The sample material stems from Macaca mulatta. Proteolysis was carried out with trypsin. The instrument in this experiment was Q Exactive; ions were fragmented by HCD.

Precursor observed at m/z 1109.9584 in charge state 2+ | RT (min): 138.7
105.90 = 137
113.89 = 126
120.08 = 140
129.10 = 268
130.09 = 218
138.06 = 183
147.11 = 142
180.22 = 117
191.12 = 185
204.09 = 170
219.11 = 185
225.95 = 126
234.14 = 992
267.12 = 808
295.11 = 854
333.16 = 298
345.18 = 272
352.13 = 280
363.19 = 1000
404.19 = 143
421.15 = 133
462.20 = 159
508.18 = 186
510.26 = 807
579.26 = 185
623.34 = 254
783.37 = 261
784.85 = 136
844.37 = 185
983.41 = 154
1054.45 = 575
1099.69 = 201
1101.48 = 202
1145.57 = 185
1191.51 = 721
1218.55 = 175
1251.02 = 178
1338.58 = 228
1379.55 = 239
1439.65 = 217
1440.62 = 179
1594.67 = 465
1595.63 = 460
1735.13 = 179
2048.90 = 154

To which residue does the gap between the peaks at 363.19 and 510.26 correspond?
Delta = 147.07; match: phenylalanine (F) (residue mass 147.07).

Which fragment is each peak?
147.11 is y1 +K, 234.14 is y2 +S, 363.19 is y3 +E, 510.26 is y4 +F, 623.34 is y5 +L, 783.37 is y6 +C[+57.0215], 1218.55 is y10, 1594.67 is y13 +TDC[+57.0215], 295.11 is b2 +M[+15.9949]F, 352.13 is b3 +G, 129.10 is y1-18, 130.09 is y1-17, 345.18 is y3-18, 421.15 is b4-18, 508.18 is b5-18, 267.12 is a2, 120.08 is imm F

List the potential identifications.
{"M[+15.9949]FGSSVTDC[+57.0215]SSNFC[+57.0215]LFESK": "very strong"}